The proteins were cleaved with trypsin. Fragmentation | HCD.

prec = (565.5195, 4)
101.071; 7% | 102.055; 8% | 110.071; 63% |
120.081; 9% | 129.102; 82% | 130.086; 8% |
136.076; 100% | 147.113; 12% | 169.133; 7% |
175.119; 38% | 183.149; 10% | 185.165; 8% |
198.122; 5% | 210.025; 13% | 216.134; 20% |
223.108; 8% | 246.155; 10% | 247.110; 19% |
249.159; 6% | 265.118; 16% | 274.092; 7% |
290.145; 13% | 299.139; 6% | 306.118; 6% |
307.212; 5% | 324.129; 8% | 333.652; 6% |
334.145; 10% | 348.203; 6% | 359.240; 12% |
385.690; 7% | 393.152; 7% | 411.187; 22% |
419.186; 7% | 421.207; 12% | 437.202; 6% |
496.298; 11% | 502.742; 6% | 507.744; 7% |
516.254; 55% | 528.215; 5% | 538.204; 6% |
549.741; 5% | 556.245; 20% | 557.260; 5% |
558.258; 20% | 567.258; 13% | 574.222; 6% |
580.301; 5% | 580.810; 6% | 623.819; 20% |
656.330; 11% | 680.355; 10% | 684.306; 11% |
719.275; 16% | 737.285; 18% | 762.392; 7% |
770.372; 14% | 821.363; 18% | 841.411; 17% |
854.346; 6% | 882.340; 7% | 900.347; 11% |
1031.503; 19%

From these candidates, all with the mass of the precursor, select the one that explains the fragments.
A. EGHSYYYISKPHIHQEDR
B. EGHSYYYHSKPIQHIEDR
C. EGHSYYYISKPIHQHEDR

Best fit: C
Matched b and y ions stand at 13 for A, 8 for B and 16 for C.

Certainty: near certain
Matched peaks:
- immonium Y, 136.076
- immonium H, 110.071
- y8++, 516.254
- y1, 175.119
- y6++, 411.187
- y4, 556.245
- y10++, 623.819
- internal SK, 216.134
- y8, 1031.503
- b6, 737.285
- y6, 821.363
- b6-H2O, 719.275
- y2, 290.145
- y5, 684.306
- b7, 900.347
- y5-NH3++, 334.145
- y11++, 680.355
- a1, 102.055
- b3, 324.129
- b4-H2O, 393.152
- b7-H2O, 882.340
- immonium Q, 101.071
- y3, 419.186
- y8-NH3++, 507.744
- b5, 574.222
- internal PIH, 348.203
- b3-H2O, 306.118
- y5-H2O++, 333.652
- internal SK-H2O, 198.122
- y9++, 580.301